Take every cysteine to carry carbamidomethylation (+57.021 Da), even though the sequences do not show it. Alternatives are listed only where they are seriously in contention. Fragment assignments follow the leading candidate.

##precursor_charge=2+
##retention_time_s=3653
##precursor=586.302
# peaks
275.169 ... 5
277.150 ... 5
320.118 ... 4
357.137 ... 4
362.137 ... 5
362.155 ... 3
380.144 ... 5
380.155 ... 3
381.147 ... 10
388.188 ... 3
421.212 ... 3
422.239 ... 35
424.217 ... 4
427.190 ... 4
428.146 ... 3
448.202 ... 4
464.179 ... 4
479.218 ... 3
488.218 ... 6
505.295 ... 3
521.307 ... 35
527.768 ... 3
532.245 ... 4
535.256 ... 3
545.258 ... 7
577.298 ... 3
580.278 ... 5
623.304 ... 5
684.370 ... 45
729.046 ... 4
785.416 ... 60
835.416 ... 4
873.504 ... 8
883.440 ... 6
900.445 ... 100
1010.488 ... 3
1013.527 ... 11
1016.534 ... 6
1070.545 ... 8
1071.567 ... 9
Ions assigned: y3 (275.17) | y4 (422.24) | y5 (521.31) | y6 (684.37) | y7 (785.42) | y8 (900.45) | y9 (1013.53) | y10 (1070.55) | precursor-H2O 2+ (577.30) | int DTY (380.14)
Peptide call: TGLDTYVFGAK
Confidence: 0.99
Modified residues: none
Formula: C54H82N12O17
Explained intensity: 69%
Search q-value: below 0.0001
Protein's organism: Flavobacterium johnsoniae
Precursor neutral mass: 1170.589 Da

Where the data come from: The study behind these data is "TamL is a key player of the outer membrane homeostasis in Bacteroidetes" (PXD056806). Sample from Flavobacterium johnsoniae. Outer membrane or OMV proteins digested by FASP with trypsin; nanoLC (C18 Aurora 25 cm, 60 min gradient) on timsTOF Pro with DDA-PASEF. Sample conditions: medium: CYE medium. Protease: trypsin. The peptides were measured on timsTOF Pro.